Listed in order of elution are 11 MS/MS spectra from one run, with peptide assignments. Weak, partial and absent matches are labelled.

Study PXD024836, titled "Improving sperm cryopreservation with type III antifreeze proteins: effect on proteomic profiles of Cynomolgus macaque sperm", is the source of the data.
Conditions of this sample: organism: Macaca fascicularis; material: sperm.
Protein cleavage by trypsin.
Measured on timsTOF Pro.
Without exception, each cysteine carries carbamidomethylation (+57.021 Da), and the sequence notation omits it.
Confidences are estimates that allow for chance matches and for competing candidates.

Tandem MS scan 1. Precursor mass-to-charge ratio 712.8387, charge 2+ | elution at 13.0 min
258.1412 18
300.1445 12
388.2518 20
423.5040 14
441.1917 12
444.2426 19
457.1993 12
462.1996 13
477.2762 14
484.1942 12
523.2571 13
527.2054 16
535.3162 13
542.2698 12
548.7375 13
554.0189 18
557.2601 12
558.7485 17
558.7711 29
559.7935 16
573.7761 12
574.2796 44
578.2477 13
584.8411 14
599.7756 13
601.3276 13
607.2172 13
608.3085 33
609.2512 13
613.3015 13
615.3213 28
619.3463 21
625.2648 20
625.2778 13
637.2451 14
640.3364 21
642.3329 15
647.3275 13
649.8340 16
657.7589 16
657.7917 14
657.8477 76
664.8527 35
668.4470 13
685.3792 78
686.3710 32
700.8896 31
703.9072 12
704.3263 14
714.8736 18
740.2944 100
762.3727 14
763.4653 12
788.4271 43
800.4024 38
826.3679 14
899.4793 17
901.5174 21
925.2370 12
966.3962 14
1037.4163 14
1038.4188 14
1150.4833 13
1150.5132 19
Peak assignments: y2-NH3 258.14; y3 388.25; int(VDPE) 441.19; y10-NH3++ 574.28; b5 625.28; y11++ 647.33; y6 685.38; p-NH3++ 704.33; b6 740.29; y7 800.40; y8 899.48; b8 966.40; b9 1037.42; b9 M+1 1038.42; b10 1150.51
Putative IDs:
1. MEQHVDPEALQK: confident
Chemical formula: C60H97N17O21S | Stretches of unproven order: E2-H4, P7-E8, Q11-K12

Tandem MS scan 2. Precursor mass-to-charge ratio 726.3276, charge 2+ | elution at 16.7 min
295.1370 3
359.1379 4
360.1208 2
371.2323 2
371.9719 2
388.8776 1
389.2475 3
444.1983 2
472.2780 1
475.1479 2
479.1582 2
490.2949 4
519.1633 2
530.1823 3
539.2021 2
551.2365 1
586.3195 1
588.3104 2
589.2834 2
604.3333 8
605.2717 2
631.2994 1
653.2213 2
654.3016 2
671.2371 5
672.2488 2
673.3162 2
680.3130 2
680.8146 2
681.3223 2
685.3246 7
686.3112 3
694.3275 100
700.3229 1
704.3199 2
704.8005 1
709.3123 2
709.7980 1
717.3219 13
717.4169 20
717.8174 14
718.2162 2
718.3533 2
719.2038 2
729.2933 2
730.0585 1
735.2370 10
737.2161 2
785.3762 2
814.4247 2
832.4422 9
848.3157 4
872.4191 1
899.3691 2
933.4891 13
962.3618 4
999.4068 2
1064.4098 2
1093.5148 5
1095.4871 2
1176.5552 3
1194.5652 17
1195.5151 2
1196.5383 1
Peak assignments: b3-CH4SO 295.14; b3 359.14; y3-H2O 371.23; y3 389.25; y4-H2O 472.28; y4 490.29; b4 519.16; y5-H2O 586.32; y5 604.33; b6-CH4SO 671.24; p-CH4SO++ 694.33; p-H2O++ 717.32; y6 717.42; p-NH3++ 717.82; b6-NH3 718.22; b6 735.24; y7-H2O 814.42; y7 832.44; b7 848.32; y8 933.49; b8 962.36; b9-CH4SO 999.41; y9 1093.51; y10 1176.56
Putative IDs:
1. QM(+15.99)T(-18.01)CTDINTLTR: leaning

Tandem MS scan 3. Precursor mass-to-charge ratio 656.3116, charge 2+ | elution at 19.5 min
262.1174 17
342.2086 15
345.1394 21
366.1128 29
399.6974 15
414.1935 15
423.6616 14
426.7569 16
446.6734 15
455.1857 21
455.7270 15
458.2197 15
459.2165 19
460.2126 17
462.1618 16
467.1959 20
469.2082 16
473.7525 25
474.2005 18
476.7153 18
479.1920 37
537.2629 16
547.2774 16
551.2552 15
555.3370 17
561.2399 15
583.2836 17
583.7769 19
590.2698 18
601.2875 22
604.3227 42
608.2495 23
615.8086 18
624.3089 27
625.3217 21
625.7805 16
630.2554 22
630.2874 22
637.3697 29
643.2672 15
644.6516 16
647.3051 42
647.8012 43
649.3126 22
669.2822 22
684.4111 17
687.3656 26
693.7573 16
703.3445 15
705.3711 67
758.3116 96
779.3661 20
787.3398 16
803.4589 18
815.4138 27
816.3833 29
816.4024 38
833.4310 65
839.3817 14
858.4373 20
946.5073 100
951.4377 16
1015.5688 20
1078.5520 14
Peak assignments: int(TQD) 345.14; b3 366.11; int(TQDI) 458.22; y8++ 473.75; b4 479.19; y9++ 547.28; y5 604.32; p-CH4SO++ 624.31; p-H2O++ 647.31; p-NH3++ 647.80; y6-H2O 687.37; y6 705.37; y7-H2O 815.41; y7-NH3 816.40; y7 833.43; y8 946.51
Putative IDs:
1. MSM(+15.99)LQTQDITK: tentative
2. M(+15.99)SMLQTQDITK: doubtful

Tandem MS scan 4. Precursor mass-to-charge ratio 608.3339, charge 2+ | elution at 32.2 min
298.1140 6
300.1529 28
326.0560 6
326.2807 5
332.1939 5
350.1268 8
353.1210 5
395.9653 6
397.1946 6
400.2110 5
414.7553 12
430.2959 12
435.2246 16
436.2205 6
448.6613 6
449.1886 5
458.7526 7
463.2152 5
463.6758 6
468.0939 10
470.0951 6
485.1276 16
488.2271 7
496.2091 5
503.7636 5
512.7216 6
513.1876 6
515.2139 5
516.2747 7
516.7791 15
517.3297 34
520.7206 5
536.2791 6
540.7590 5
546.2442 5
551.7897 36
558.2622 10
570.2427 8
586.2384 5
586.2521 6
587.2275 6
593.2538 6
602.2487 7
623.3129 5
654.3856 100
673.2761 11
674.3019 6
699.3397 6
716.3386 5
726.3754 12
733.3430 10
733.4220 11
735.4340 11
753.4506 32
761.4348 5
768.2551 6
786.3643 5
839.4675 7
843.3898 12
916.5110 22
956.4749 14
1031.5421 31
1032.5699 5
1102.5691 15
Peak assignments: b3 300.15; y4 430.30; y8++ 458.75; b4 463.22; y9++ 516.27; y5 517.33; y10++ 551.79; y6 654.39; b6 699.34; y7-H2O 735.43; y7 753.45; b7 786.36; y8 916.51; b9 956.47; y9 1031.54; y10 1102.57
Putative IDs:
1. LADYVHSLGLK: confident
Chemical formula: C56H90N14O16 | Stretches of unproven order: L8-G9, L10-K11

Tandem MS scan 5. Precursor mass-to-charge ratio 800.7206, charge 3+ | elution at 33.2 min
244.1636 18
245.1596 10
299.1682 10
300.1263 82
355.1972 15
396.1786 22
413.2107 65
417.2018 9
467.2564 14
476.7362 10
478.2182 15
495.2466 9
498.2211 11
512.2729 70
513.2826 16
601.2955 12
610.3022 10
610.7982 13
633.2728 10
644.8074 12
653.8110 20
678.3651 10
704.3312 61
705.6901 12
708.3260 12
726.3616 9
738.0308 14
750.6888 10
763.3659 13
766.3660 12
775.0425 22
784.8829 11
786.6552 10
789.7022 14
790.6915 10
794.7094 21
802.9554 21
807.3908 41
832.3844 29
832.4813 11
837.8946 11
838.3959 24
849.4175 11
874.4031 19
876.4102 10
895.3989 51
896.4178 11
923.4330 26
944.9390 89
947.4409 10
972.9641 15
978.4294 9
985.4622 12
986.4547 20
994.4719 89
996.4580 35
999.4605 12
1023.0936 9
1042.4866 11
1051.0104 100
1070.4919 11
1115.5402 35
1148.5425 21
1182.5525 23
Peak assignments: y2 244.16; int(GQL) 299.17; b3 300.13; y3-H2O 355.20; b4-NH3 396.18; b4 413.21; b5-NH3 495.25; y7++ 498.22; b5 512.27; b11-H2O++ 601.30; b11++ 610.30; b11++ M+1 610.80; b12-H2O++ 644.81; b12++ 653.81; y5 704.33; b7 726.36; b14++ 784.88; p-H2O+++ 794.71; y6 832.38; y13++ 837.89; y14++ 895.40; y15++ 944.94; y7-NH3 978.43; y16-H2O++ 985.46; y16++ 994.47; y17-NH3++ 1042.49; y17++ 1051.01; b18-NH3++ 1070.49
Putative IDs:
1. NGQLVVDNHEISVYQCK(+43.01)EPK: leaning
2. NGQLVVDNHEISVYQCKEPK(+43.01): doubtful

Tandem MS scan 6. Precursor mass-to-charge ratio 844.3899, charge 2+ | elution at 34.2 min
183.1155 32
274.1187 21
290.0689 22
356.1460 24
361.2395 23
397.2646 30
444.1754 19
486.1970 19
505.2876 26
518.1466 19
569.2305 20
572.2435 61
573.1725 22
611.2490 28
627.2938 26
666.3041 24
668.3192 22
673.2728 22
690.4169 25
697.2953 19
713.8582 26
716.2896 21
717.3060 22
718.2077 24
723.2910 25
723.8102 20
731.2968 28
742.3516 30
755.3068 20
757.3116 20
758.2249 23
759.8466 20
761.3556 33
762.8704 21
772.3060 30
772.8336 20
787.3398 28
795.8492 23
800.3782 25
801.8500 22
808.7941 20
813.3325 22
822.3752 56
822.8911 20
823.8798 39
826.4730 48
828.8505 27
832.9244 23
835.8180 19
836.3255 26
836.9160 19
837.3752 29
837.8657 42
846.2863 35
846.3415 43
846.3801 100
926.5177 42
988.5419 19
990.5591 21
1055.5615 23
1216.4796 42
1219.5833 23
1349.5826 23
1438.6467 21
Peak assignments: no assignments
Putative IDs: no peptide assigned

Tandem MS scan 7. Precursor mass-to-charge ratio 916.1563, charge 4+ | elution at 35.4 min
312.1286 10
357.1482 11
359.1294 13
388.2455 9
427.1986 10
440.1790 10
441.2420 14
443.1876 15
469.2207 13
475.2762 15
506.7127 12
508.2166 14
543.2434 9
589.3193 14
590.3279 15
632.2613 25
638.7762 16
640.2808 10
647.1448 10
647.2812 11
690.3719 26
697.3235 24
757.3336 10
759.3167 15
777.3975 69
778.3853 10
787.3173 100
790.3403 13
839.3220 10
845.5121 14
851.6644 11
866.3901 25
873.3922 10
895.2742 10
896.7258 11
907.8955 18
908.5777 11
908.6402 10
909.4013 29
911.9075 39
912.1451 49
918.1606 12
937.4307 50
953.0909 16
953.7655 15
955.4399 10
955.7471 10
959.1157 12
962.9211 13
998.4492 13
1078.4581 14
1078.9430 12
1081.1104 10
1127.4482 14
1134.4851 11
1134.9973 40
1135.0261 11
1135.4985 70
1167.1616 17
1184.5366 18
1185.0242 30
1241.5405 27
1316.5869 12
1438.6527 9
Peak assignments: int(NNQ) 357.15; y3 388.25; int(IVNN) 441.24; y8++ 469.22; y4 475.28; y5 589.32; y11-NH3++ 638.78; y11++ 647.28; y6 690.37; b20+++ 757.33; y7 777.40; b21+++ 790.34; b23+++ 866.39; p-NH3++++ 911.91; y8 937.43; y17-H2O++ 955.44; b19++ 1078.94; b20++ 1135.50; b21++ 1185.02
Putative IDs:
1. CIHSGAM(+31.99)PQNYQDSLGHEVIVNNQCSTNSLQK: doubtful

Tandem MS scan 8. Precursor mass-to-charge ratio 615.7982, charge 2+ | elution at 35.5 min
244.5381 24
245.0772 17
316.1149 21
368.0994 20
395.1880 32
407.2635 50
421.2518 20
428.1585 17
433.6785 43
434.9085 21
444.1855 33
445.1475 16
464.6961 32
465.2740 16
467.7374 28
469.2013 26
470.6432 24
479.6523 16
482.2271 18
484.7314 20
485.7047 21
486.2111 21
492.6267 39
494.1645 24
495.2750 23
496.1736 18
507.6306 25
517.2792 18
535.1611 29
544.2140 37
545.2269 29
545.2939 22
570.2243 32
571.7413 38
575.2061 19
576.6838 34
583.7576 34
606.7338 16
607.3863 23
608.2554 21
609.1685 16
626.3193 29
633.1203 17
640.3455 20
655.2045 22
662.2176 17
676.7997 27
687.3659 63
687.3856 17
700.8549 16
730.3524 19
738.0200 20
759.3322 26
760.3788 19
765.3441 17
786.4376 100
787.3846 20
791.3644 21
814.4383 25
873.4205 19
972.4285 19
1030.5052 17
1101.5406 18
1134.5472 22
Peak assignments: b3 316.11; b4 445.15; b5 544.21; y4 545.29; y6 687.39; y7 786.44; y9 1030.51; y10 1101.54
Putative IDs:
1. EADEVAAQLER: leaning

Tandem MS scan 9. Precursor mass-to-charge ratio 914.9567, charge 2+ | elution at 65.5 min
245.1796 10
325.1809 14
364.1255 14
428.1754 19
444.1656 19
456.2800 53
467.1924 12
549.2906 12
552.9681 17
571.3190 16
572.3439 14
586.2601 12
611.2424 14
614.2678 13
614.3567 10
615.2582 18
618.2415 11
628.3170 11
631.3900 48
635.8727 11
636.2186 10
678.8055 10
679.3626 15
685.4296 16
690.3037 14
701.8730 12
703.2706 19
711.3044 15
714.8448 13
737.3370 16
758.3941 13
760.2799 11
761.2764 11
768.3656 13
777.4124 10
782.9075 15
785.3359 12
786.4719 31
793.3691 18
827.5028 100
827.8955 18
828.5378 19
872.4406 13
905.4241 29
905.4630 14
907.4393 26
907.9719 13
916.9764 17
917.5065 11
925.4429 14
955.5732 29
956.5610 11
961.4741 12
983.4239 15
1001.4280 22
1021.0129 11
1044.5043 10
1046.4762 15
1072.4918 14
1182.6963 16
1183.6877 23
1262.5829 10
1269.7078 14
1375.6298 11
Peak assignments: b3 428.18; y5-NH3 614.36; y5 631.39; b6 703.27; b7 760.28; b7 M+1 761.28; y7 827.50; p-H2O++ 905.46; y8 955.57; b9-H2O 983.42; b9 1001.43; y11 1182.70; y12 1269.71
Putative IDs:
1. TYYMSGGLQPVPIVFR isolated at M+1: leaning

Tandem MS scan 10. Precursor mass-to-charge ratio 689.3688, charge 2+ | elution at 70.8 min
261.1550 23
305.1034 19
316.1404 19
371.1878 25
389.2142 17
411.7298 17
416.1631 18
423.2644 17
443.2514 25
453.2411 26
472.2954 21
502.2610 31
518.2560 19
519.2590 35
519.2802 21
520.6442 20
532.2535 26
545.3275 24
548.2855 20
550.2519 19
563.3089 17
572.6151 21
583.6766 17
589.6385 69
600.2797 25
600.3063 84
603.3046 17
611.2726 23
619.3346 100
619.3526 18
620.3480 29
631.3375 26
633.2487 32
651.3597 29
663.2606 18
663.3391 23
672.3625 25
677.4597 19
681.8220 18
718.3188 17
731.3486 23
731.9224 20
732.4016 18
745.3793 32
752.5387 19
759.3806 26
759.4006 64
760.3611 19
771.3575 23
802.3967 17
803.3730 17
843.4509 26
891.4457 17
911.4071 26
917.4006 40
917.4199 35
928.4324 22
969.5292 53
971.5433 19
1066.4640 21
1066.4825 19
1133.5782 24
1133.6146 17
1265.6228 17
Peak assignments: b2 261.16; b3 389.21; b4 518.26; y5 619.33; b5 631.34; b6 759.40; y7-NH3 843.45; b8 969.53
Putative IDs:
1. LFQELQPLYLN: leaning

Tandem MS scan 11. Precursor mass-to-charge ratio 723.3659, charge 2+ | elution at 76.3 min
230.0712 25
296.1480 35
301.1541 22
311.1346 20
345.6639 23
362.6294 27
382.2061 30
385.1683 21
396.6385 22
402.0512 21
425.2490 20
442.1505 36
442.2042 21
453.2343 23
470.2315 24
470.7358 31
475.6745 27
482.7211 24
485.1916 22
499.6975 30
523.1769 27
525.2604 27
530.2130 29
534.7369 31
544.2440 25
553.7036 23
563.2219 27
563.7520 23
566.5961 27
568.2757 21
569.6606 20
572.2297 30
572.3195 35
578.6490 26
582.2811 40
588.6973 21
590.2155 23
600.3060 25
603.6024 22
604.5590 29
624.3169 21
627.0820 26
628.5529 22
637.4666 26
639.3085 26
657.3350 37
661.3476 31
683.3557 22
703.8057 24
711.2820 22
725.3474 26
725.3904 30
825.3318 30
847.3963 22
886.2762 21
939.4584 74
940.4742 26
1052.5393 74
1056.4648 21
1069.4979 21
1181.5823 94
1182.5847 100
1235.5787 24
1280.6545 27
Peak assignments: b7 600.31; b8-H2O 639.31; b8 657.34; b12 939.46; b13 1052.54; b14 1181.58; b14 M+1 1182.58; b15 1280.65
Putative IDs:
1. LGFGGPAGPGAGLEVF: leaning